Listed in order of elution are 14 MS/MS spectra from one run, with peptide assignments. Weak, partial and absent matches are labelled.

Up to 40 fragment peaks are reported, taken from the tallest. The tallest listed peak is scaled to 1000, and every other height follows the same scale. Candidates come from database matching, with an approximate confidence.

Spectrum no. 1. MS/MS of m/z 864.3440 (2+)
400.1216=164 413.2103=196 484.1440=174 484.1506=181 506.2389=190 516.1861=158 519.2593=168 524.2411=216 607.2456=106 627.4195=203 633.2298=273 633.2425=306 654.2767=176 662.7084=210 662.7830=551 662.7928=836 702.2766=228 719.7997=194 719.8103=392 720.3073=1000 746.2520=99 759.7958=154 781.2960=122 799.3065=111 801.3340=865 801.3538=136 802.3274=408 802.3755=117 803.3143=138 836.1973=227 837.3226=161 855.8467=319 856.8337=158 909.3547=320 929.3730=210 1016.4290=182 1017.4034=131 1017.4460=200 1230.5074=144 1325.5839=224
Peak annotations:
mz,ion
633.2425,y4
801.3340,y6 +PA
929.3730,y7 +Q
1016.4290,y8 +S
662.7830,y11^2 +PPN
719.8103,y12^2 +N
799.3065,b7
654.2767,y11-NH3^2
484.1506,b4-NH3
781.2960,b7-H2O
909.3547,b8-H2O
855.8467,precursor-NH3^2
Sequence: EC(cam)NPPNSQPASY(ph)QR (80%); else EC(cam)NPPNSQPAS(ph)YQR (10%)
Source protein: Peptidyl-prolyl cis-trans isomerase G (PPIG, Q13427)

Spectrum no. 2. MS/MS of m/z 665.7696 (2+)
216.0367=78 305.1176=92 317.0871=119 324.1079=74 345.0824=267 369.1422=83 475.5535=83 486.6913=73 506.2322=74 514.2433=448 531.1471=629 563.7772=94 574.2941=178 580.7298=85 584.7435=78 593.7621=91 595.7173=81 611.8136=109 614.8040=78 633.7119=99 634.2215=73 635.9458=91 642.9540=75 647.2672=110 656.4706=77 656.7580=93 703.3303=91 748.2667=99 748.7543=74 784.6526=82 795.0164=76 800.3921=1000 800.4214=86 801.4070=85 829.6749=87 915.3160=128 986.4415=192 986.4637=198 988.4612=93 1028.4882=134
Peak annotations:
mz,ion
574.2941,y6
703.3303,y7 +E
800.3921,y8 +P
986.4637,y10 +GE
345.0824,b2 +TY(ph)
531.1471,b4 +GE
915.3160,b8
317.0871,a2
656.7580,precursor-H2O^2
Sequence: TY(ph)GEPESAGPSR (90%)
Source protein: Emerin (EMD, P50402)

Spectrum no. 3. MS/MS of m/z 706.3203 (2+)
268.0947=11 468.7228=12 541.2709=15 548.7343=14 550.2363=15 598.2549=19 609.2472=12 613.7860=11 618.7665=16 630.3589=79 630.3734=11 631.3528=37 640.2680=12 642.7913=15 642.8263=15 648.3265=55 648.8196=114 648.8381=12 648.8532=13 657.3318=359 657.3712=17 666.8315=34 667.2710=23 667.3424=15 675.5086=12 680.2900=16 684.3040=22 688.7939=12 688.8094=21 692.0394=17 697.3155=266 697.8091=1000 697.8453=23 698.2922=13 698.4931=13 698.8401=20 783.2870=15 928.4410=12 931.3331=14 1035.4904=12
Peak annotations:
mz,ion
630.3589,y6
613.7860,y11^2
598.2549,b6-NH3
684.3040,b7-H3PO4
657.3318,precursor-H3PO4^2
697.3155,precursor-H2O^2
697.8091,precursor-NH3^2
Sequence: QGSGRES(ph)PSLASR (55%)

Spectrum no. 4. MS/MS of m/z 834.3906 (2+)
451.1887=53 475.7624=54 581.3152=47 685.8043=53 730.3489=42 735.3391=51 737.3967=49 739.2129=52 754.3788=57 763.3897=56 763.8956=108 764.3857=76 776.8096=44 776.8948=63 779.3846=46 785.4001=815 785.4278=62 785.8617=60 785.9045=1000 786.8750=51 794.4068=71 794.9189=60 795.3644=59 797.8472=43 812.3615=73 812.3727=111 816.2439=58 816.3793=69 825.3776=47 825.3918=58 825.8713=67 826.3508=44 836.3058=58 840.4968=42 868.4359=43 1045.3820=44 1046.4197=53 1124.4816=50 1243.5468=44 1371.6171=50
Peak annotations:
mz,ion
685.8043,y12^2
735.3391,y13^2 +V
730.3489,y7-H3PO4
1124.4816,y10-H2O
785.4001,precursor-H3PO4^2
825.3918,precursor-H2O^2
825.8713,precursor-NH3^2
785.9045,precursor-H3PO4^2 isotope
Sequence: TPVVESARPNS(ph)TSSR (20%); else TPVVESARPNSTS(ph)SR (15%); else TPVVESARPNSTSS(ph)R (15%); else TPVVESARPNST(ph)SSR (5%)

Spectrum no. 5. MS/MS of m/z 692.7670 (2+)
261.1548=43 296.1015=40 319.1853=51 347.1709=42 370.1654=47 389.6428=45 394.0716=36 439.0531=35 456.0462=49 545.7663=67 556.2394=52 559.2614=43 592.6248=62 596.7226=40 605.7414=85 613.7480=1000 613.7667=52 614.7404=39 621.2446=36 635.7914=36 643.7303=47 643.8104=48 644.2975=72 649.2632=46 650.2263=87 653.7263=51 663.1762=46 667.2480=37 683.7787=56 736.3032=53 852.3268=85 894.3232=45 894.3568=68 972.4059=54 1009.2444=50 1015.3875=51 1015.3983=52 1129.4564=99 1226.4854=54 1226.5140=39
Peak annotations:
mz,ion
621.2446,b5
Sequence: C(cam)AM(ox)LEY(ph)TTGSR (25%); else C(cam)AM(ox)LEYTTGS(ph)R (20%); else C(cam)AM(ox)LEYT(ph)TGSR (10%); else C(cam)AM(ox)LEYTT(ph)GSR (5%)

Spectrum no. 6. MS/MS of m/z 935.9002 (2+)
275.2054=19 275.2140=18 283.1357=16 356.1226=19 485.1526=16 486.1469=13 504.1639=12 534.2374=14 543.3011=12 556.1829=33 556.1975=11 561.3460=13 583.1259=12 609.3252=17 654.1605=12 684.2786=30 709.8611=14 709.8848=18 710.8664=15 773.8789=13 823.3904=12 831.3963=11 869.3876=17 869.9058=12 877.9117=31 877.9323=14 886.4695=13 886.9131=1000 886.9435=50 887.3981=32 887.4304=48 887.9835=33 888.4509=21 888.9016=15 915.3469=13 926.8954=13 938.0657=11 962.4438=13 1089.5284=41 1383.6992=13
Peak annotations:
mz,ion
275.2054,y2 +KK
886.9131,precursor-H3PO4^2
926.8954,precursor-H2O^2
Sequence: ADAISS(ph)IGTS(ph)GLTDM(ox)KK (10%); else ADAIS(ph)SIGTS(ph)GLTDM(ox)KK (10%); else ADAISS(ph)IGTSGLT(ph)DM(ox)KK (5%); else ADAIS(ph)SIGTSGLT(ph)DM(ox)KK (5%)

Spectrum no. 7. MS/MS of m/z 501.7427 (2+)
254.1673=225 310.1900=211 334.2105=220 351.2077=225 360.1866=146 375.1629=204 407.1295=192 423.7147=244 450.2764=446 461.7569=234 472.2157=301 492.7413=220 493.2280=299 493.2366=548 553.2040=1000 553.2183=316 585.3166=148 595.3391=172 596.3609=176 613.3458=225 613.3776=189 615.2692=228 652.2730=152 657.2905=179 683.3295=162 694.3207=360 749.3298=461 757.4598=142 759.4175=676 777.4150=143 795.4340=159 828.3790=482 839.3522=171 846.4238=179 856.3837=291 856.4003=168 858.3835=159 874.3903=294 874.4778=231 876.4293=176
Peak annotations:
mz,ion
553.2040,y3 +YY(ph)K
652.2730,y4 +V
749.3298,y5 +P
375.1629,y5^2
351.2077,b3 +RPP
450.2764,b4 +V
613.3458,b5 +Y
856.3837,b6 +Y(ph)
595.3391,b5-H2O
839.3522,b6-NH3
828.3790,a6
492.7413,precursor-H2O^2
493.2280,precursor-NH3^2
Sequence: RPPVYY(ph)K (95%)
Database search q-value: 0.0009; Source protein: Bromodomain-containing protein 1 (BRD1, O95696)

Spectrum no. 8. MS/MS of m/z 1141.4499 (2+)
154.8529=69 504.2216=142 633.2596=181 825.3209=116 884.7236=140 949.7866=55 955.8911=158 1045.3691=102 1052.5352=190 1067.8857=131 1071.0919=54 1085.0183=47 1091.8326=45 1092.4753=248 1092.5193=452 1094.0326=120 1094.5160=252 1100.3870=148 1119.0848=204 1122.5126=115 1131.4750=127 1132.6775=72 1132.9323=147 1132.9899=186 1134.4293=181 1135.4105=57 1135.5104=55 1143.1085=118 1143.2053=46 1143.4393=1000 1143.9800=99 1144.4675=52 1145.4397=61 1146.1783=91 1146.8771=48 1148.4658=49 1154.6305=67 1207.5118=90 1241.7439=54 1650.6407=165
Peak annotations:
mz,ion
825.3209,y13^2
504.2216,b5
633.2596,b6 +E
1092.4753,b10
1132.9323,precursor-NH3^2
Sequence: NNFGAEPPHQNGEC(cam)Y(ph)PNEK (60%)

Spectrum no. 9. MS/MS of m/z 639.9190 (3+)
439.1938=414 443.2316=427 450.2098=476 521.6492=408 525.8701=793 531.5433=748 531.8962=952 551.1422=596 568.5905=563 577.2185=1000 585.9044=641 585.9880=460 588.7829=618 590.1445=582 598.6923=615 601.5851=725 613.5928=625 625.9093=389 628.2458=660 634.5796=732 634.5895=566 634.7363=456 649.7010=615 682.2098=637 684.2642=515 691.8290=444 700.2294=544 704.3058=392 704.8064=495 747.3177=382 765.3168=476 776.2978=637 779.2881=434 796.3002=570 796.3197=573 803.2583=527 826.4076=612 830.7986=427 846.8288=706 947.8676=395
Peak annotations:
mz,ion
577.2185,y8^2
634.7363,y9^2 +D
684.2642,y10^2 +V
796.3197,y12^2 +SH
765.3168,b6
779.2881,b11^2
747.3177,b6-H2O
Sequence: YYSHVDYRDY(ph)DEGR (55%); else YYSHVDY(ph)RDYDEGR (30%)
Source protein: Periphilin-1 (PPHLN1, Q8NEY8)

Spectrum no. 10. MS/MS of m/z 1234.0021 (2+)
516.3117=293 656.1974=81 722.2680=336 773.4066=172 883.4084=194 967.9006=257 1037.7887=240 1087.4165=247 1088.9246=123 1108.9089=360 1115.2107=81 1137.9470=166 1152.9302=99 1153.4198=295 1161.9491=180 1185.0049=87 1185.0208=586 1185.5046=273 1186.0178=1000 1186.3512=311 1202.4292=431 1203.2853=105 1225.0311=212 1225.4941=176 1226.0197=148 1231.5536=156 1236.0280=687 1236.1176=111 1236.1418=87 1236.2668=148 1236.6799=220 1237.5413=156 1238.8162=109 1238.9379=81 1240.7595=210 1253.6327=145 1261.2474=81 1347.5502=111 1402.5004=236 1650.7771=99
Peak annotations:
mz,ion
516.3117,y4
773.4066,y6 +EQ
1402.5004,b11
1185.0049,precursor-H3PO4^2
1225.4941,precursor-NH3^2
Sequence: YQEDS(ph)DPERSDYEEQQLQK (25%); else YQEDSDPERS(ph)DYEEQQLQK (25%); else YQEDSDPERSDY(ph)EEQQLQK (5%)

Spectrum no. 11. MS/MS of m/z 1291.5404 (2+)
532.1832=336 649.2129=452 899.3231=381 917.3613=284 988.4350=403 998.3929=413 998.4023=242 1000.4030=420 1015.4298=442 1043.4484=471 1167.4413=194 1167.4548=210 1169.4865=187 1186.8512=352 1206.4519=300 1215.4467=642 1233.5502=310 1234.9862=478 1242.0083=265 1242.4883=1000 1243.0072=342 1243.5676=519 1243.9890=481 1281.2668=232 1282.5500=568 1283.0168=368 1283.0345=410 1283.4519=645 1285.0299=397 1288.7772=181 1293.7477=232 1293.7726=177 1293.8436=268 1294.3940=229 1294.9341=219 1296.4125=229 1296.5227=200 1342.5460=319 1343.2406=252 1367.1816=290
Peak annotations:
mz,ion
1000.4030,y8
1342.5460,y12
532.1832,b4
1015.4298,b9
988.4350,y19-H2O^2
899.3231,b8-NH3
998.4023,b9-NH3
1282.5500,precursor-H2O^2
1283.0345,precursor-NH3^2
Sequence: QENC(cam)GAQQVPAGPGTST(ph)PPSS(ph)PVR (20%); else QENC(cam)GAQQVPAGPGTSTPPS(ph)S(ph)PVR (10%); else QENC(cam)GAQQVPAGPGTS(ph)TPPSS(ph)PVR (5%); else QENC(cam)GAQQVPAGPGTST(ph)PPS(ph)SPVR (5%)

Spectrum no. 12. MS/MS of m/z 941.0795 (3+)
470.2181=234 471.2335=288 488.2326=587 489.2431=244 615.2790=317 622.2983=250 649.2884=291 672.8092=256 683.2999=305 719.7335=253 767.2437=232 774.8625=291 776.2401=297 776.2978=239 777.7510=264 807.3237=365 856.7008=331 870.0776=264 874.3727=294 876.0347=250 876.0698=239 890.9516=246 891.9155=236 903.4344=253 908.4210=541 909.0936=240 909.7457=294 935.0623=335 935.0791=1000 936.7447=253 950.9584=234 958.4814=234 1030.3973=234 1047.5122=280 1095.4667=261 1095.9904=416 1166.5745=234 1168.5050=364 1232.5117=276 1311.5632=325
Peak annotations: no assignments
Sequence: unassigned

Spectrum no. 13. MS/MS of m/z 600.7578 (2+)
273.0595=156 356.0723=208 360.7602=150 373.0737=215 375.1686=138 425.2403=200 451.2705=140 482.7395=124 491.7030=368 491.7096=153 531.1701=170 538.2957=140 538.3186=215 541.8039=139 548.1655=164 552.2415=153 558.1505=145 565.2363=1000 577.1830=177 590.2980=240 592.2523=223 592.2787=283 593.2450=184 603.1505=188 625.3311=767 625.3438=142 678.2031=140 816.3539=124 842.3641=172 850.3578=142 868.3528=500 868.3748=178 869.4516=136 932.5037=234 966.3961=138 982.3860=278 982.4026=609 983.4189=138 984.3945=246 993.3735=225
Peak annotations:
mz,ion
451.2705,y3 +YLR
538.2957,y4 +S
625.3311,y5 +S
868.3528,y6 +Y(ph)
982.4026,y7 +N
491.7030,y7^2
565.2363,y8^2 +F
850.3578,y6-H2O
592.2523,precursor-NH3^2
Sequence: AFNY(ph)SSYLR (99%)
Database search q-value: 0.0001; Source protein: Zinc finger protein 670 (ZNF670, Q9BS34)

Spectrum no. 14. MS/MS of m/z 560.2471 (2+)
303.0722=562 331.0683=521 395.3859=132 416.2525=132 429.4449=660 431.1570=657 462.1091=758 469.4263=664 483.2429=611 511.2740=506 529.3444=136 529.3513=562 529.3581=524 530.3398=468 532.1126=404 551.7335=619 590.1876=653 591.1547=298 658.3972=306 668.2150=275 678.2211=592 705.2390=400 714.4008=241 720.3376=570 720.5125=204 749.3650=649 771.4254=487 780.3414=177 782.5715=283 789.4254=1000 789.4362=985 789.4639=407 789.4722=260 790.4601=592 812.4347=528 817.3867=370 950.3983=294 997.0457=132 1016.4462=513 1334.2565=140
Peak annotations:
mz,ion
529.3444,y4
789.4254,y6 +ME
331.0683,b2 +SY(ph)
462.1091,b3 +M
591.1547,b4 +E
771.4254,y6-H2O
303.0722,a2
551.7335,precursor-NH3^2
Sequence: SY(ph)MELLQR (90%)
Source protein: Protein CIP2A (CIP2A, Q8TCG1)

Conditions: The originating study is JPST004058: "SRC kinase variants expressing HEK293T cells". Material from Homo sapiens was analysed. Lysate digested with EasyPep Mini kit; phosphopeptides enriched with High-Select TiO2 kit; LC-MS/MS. The sample: strain: HEK293T; material: cell lysate; extract: TiO2 phosphopeptide enrichment. The peptides result from digestion with trypsin.